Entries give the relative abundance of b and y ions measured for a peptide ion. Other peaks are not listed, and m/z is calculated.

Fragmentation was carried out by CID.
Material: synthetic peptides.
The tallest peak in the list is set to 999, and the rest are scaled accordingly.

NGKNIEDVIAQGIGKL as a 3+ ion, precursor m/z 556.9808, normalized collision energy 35
159.11 2 y3++
172.07 1 b2
244.17 7 y5++
260.20 20 y2
264.15 1 b5++
300.17 77 b3
308.19 5 y6++
317.22 44 y3
328.67 27 b6++
343.71 17 y7++
386.19 18 b7++
400.26 25 y8++
414.21 22 b4
430.30 22 y4
435.72 62 b8++
449.79 25 y9++
487.32 56 y5
492.26 138 b9++
507.30 82 y10++
527.29 31 b5
527.78 128 b10++
591.81 84 b11++
615.38 30 y6
620.32 62 b12++
628.37 62 y12++
656.34 46 b6
676.86 223 b13++
685.39 133 y13++
686.42 75 y7
705.37 140 b14++
749.44 29 y14++
769.42 999 b15++
777.95 61 y15++
799.50 25 y8
870.43 57 b8
898.57 13 y9
983.52 27 b9
1013.60 5 y10
1054.55 5 b10
1182.61 3 b11
1255.73 1 y12
1352.72 2 b13
1409.74 1 b14

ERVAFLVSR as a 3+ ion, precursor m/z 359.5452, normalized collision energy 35
175.12 613 y1
181.11 232 y3++
193.11 2 b3++
228.63 68 b4++
237.66 272 y4++
262.15 420 y2
286.15 9 b2
302.17 999 b5++
311.19 191 y5++
358.71 12 b6++
361.22 104 y3
385.22 74 b3
408.24 288 b7++
451.76 51 b8++
456.26 128 b4
474.29 333 y8++
474.30 333 y4
603.32 313 b5
621.37 24 y5
716.41 126 b6

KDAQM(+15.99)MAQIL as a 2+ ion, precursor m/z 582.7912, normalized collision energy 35
244.13 8 b2
245.19 84 y2
315.17 10 b3
361.15 4 b6++
373.24 33 y3
396.67 25 b7++
443.22 39 b4
444.28 40 y4
460.70 140 b8++
517.24 999 b9++
575.32 75 y5
590.26 15 b5
721.30 31 b6
722.36 29 y6
792.34 100 b7
850.42 8 y7
920.40 331 b8
921.45 161 y8
1033.48 46 b9
1036.48 98 y9

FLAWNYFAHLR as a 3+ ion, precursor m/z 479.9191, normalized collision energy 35
175.12 13 y1
213.13 10 y3++
248.65 9 y4++
261.16 767 b2
288.20 29 y2
322.19 26 y5++
332.20 135 b3
403.72 37 y6++
425.26 47 y3
460.74 254 y7++
496.30 89 y4
518.28 23 b4
553.78 999 y8++
575.78 10 b9++
632.32 24 b5
643.37 83 y5
645.84 313 y10++
795.38 29 b6
806.43 43 y6
920.47 47 y7
942.45 6 b7
1013.49 1 b8
1106.55 1 y8
1150.55 1 b9